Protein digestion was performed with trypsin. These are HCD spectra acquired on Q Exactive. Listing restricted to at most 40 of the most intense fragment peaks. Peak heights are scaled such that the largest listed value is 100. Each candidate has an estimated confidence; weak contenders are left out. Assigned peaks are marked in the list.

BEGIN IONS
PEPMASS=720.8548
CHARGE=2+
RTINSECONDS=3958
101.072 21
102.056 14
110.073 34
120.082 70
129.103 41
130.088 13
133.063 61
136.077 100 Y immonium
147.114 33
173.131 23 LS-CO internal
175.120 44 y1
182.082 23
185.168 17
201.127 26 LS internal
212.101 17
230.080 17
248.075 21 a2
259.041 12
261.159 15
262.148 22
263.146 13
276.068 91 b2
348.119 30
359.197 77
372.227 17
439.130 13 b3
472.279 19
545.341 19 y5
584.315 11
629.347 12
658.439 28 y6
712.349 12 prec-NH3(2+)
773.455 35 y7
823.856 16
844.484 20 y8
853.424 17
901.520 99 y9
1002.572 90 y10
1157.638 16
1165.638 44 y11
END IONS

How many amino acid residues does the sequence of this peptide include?
Residues: 13.

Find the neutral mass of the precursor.
1439.695 Da, found by subtracting 1.00728 from the m/z and multiplying the difference by 2.

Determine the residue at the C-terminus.
The residue is arginine (R).

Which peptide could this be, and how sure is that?
DC[Carbamidomethyl]YTGADLSALVR (very high, 99%)

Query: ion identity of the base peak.
Identity of m/z 136.077: Y immonium - the immonium ion of tyrosine.

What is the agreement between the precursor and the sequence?
Calc. m/z 720.8430, error +16.3 ppm.

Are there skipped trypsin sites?
None.

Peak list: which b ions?
b2 and b3.